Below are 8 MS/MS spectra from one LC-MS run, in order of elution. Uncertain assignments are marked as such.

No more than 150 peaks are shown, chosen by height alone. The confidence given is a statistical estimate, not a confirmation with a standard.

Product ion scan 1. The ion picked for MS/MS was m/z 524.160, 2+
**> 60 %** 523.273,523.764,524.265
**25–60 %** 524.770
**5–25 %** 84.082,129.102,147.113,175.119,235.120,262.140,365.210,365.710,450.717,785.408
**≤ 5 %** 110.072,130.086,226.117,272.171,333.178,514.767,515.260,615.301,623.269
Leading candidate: unknown
Measured neutral mass: 1046.305 Da

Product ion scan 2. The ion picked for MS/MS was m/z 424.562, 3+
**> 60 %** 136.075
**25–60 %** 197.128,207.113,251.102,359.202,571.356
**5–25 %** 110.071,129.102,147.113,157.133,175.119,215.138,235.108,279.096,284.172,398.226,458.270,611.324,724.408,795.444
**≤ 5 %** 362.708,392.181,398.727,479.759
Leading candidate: none found
Measured neutral mass: 1270.664 Da

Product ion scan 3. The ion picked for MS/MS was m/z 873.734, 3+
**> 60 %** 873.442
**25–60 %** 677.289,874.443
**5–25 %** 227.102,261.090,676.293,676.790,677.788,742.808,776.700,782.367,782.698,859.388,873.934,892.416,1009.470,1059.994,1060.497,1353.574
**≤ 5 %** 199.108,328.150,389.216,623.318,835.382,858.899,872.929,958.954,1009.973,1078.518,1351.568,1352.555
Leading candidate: unknown
Measured neutral mass: 2618.180 Da

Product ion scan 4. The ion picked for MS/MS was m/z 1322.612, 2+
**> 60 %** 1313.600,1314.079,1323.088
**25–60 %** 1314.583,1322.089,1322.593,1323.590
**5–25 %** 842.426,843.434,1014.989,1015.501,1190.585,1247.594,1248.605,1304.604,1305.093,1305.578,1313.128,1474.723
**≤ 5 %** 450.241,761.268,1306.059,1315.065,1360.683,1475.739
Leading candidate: QGANEDYMFLNLGPNHPSAHGAFR selected as M+1
Conf.: strong, 90%
Measured neutral mass: 2643.209 Da (M+1 peak)
Order taken from the database: Q1-D6, Y7-L10, P14-H16, P17-H20, G21-R24
Peak assignments: 450.24: y4, 761.27: b7-NH3, 842.43: y8, 843.43: y8 13C, 1014.99: y18 2+, 1190.59: y11, 1247.59: y12, 1248.61: y12 13C, 1313.60: precursor-NH3 2+, 1360.68: y13, 1474.72: y14

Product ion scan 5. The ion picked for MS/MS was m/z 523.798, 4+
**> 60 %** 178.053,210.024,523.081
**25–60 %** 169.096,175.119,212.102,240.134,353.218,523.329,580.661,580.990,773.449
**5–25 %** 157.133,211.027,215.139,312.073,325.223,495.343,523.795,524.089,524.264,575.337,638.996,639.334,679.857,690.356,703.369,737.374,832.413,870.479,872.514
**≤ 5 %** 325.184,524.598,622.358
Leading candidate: none found
Measured neutral mass: 2091.163 Da

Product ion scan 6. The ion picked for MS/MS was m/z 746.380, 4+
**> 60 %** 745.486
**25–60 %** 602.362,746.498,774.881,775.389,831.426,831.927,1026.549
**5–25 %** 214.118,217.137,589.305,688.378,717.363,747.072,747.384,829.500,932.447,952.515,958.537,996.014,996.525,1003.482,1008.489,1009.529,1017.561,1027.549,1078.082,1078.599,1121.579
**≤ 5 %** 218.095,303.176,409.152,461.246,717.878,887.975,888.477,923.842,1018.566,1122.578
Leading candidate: no peptide assigned
Measured neutral mass: 2981.491 Da

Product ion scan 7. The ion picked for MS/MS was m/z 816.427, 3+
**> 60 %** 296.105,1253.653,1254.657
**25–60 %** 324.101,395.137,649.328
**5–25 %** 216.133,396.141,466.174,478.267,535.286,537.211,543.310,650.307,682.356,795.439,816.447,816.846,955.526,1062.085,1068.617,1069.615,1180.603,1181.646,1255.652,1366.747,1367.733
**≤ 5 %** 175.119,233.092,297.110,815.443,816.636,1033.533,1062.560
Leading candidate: TRDVAELLGAQVLNAGDYETRR
Conf.: weak, 55%
Measured neutral mass: 2446.259 Da
Peak assignments: 175.12: y1, 478.27: b9 2+, 543.31: y4-H2O, 955.53: b9, 1366.75: b13

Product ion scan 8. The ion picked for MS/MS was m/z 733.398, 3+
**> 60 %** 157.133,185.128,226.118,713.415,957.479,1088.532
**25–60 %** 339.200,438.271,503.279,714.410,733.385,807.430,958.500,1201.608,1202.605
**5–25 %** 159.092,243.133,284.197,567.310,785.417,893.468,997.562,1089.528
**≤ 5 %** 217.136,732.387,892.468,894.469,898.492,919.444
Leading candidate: ALVFEPQLVLMDEPLGALDK
Conf.: strong, 90%
Species: Pseudomonas putida
Measured neutral mass: 2197.172 Da
Order taken from the database: A1-L2, F4-Q7, D12-E13, P14-L15, G16-K20
Peak assignments: 157.13: a2, 185.13: b2, 226.12: internal PQ, 284.20: b3, 339.20: internal PQL, 438.27: internal PQLV, 503.28: y5, 567.31: internal PLGALD, 713.42: y7, 785.42: b7, 898.49: b8, 957.48: y9, 997.56: b9, 1088.53: y10, 1089.53: y10 13C, 1201.61: y11, 1202.61: y11 13C

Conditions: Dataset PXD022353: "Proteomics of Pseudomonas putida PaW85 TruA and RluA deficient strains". organism=Pseudomonas putida KT2440. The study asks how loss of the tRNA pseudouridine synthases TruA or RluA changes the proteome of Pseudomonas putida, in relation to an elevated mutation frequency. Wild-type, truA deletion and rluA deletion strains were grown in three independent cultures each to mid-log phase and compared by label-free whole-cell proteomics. Experimental condition: strain: PaW85 (KT2440 isogenic); material: whole cells; genotype: rluA deletion; medium: M9 glucose + casamino acids; time: mid-log phase. The peptides result from digestion with trypsin. Which instrument? LTQ Orbitrap XL.